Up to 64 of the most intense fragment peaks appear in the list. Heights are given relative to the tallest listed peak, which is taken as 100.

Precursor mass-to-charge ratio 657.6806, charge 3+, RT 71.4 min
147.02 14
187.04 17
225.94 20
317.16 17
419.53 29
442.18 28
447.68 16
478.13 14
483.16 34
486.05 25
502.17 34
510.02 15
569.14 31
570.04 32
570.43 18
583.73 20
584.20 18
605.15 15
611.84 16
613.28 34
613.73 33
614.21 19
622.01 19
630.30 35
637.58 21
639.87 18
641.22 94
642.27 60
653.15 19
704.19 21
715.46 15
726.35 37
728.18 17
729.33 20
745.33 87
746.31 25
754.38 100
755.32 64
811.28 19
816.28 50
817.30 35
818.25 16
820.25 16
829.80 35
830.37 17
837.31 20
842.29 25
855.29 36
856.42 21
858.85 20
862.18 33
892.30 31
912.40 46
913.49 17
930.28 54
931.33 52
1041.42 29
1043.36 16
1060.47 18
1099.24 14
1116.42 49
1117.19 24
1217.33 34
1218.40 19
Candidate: ARAAISALTGENADQNAGIK
Certainty: 0.99
Formula: C81H139N27O30; Theoretical neutral mass: 1970.0181 Da; Mass error: +0.9 ppm; Matched intensity: 49%; Bonds covered: 13 of 19; Source protein: Chaperonin GroEL (groEL, Q0KDR7); Species: Cupriavidus necator
Peak labels: 147.02 = y(1), 317.16 = y(3), 447.68 = b(10)-H2O++, 483.16 = b(5), 502.17 = y(5), 570.04 = b(6), 613.73 = b(13)++, 630.30 = y(6), 641.22 = b(7), 726.35 = b(15)-H2O++ or a(8), 728.18 = y(7)-NH3, 745.33 = y(7), 746.31 = y(7) isotope, 754.38 = b(8), 816.28 = y(8), 837.31 = b(9)-H2O or y(17)++, 855.29 = b(9), 912.40 = b(10), 913.49 = b(10) isotope, 930.28 = y(9), 1041.42 = b(11), 1116.42 = y(11), 1217.33 = y(12), 1218.40 = y(12) isotope

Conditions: Species of origin: Cupriavidus necator H16. Proteolysis was carried out with trypsin. Acquisition was done on Orbitrap Fusion Lumos. The fragment scans are low resolution (about ±0.5 m/z).